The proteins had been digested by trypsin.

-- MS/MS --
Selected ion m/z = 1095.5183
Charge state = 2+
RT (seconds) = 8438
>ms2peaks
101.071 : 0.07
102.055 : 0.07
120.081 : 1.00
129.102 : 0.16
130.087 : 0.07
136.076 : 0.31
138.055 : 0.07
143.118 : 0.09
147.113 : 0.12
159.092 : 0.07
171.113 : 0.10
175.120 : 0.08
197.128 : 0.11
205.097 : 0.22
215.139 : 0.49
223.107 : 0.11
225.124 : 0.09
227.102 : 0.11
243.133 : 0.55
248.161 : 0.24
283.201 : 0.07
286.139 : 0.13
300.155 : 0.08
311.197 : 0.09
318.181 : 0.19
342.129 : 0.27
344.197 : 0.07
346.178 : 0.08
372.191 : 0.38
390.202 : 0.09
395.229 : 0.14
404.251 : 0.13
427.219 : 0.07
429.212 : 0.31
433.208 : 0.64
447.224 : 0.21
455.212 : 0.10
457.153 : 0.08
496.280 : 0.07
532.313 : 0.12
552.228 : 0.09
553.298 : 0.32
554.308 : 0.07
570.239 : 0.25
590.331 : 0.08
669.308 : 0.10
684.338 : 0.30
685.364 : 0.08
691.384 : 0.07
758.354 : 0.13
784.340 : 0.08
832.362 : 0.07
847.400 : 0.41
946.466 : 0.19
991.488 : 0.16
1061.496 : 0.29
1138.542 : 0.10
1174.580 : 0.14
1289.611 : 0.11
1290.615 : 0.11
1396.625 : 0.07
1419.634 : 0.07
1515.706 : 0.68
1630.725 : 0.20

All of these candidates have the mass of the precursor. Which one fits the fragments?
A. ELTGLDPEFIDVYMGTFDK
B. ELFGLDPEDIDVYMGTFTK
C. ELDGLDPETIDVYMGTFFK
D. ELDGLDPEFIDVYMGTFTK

Candidate B, ELFGLDPEDIDVYMGTFTK. Matched b and y ions by option: 2 for A, 17 for B, 2 for C and 11 for D.

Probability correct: 99%
Peaks accounted for: [(147.113, "y(1)"), (248.161, "y(2)"), (395.229, "y(3)"), (496.280, "y(4)"), (553.298, "y(5)"), (684.338, "y(6)"), (847.400, "y(7)"), (946.466, "y(8)"), (1061.496, "y(9)"), (1174.580, "y(10)"), (1289.611, "y(11)"), (1515.706, "y(13)"), (758.354, "y(13)++"), (1630.725, "y(14)"), (243.133, "b(2)"), (390.202, "b(3)"), (447.224, "b(4)"), (129.102, "y(1)-H2O"), (130.087, "y(1)-NH3"), (225.124, "b(2)-H2O"), (372.191, "b(3)-H2O"), (429.212, "b(4)-H2O"), (102.055, "a(1)"), (215.139, "a(2)"), (143.118, "int. GL-CO"), (171.113, "int. GL"), (205.097, "int. FG"), (227.102, "int. PE"), (286.139, "int. GLD"), (318.181, "int. LFG"), (342.129, "int. DPE"), (433.208, "int. FGLD"), (455.212, "int. LDPE"), (457.153, "int. DPED"), (570.239, "int. PEDID"), (669.308, "int. PEDIDV"), (120.081, "Imm-F"), (136.076, "Imm-Y"), (1290.615, "y(11) 13C")]